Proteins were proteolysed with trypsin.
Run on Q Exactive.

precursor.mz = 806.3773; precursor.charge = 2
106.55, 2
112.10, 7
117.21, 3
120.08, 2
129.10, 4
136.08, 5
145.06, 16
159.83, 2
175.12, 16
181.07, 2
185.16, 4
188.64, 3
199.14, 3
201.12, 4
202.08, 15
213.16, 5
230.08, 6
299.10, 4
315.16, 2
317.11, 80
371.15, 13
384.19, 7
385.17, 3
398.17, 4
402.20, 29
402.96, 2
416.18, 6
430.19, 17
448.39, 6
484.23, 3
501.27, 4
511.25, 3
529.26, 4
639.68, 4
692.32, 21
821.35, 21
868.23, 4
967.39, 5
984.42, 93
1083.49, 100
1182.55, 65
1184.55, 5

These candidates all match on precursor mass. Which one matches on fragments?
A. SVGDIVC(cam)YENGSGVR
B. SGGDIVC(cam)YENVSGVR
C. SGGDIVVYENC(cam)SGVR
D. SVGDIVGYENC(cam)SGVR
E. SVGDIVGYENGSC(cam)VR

C; SGGDIVVYENC(cam)SGVR.

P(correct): 99%
Assigned peaks: [(1083.49, "y9"), (984.42, "y8"), (317.11, "b4"), (1182.55, "y10"), (402.20, "a5"), (692.32, "y6"), (821.35, "y7"), (430.19, "b5"), (175.12, "y1"), (145.06, "b2"), (202.08, "b3"), (230.08, "GGD internal"), (967.39, "y8-NH3"), (213.16, "IV internal"), (136.08, "Imm-Y"), (529.26, "b6"), (185.16, "IV-CO internal"), (501.27, "a6"), (299.10, "b4-H2O"), (511.25, "b6-H2O"), (199.14, "VV internal")]